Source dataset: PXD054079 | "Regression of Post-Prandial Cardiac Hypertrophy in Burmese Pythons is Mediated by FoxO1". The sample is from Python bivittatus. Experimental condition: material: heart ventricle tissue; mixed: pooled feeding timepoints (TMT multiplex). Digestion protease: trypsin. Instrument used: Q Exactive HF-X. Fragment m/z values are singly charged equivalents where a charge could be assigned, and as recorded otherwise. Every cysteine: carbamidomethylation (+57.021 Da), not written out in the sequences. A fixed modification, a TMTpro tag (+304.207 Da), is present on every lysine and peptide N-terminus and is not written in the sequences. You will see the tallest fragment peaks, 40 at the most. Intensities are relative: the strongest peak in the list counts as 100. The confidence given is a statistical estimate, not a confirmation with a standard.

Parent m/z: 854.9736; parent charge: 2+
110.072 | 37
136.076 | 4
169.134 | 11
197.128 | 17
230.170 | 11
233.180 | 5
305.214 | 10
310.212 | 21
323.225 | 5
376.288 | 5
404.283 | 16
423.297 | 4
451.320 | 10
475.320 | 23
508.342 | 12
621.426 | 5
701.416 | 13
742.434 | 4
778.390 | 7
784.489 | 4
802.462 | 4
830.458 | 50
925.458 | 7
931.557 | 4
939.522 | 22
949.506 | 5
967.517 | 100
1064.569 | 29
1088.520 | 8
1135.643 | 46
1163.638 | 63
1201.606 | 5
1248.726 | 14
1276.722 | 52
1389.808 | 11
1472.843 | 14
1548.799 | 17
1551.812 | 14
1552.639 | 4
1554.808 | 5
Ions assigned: 451.320 y1 +K; 508.342 y2 +G; 621.426 y3 +L; 784.489 y4 +Y; 931.557 y5 +F; 778.390 b4; 925.458 b5 +F; 1088.520 b6 +Y; 1201.606 b7 +L; 136.076 imm. Y; 305.214 intact tag
Possible identities: {"NETEFYLGK": "high"}
Mods: only the fixed ones
Chemical formula: C66[13C]14H123N13[15N]4O23
Theoretical neutral mass: 1707.9329 Da
Mass error: -0.1 ppm
Intensity explained: 11%
Protein's organism: Python bivittatus
Measured neutral mass: 1707.933 Da